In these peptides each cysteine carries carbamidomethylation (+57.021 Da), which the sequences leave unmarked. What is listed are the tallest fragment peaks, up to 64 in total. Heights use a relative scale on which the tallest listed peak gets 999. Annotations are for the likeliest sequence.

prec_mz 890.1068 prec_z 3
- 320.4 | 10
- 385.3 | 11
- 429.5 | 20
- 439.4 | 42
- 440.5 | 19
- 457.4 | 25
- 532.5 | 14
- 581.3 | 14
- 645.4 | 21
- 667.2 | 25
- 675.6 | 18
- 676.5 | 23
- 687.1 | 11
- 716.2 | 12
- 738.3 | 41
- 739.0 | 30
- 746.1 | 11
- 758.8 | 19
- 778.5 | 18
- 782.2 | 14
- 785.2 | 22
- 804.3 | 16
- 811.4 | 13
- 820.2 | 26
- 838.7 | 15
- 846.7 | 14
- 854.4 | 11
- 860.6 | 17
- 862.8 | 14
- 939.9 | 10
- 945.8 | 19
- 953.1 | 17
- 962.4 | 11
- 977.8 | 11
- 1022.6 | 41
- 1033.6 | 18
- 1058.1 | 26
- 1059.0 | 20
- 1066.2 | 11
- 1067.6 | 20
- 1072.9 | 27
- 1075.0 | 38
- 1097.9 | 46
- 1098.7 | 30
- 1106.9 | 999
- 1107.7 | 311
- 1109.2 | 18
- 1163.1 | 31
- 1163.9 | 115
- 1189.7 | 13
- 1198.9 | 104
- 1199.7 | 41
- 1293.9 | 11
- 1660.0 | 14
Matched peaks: {"667.2": "y5", "1058.1": "y18++", "1106.9": "y19++", "1163.1": "y20++", "1198.9": "y21++", "457.4": "b6", "439.4": "b6-H2O"}
Potential peptides: {"GGSAAIPPVTLTESLLNKHN(deam)DEM(ox)EK": "75%", "GGSAAIPPVTLTESLLN(deam)KHNDEM(ox)EK": "10%"}
Neutral mass: 2667.299 Da

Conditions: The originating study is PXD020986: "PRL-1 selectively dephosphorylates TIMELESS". The sample comes from Drosophila melanogaster. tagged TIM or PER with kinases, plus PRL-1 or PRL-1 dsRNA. The sample: strain: S2; material: cells, immunoprecipitated gel band. Proteins were digested with trypsin. MS2 spectra: CID, acquired on LTQ Orbitrap Elite. Fragment masses are of low resolution, good to about 0.5 m/z.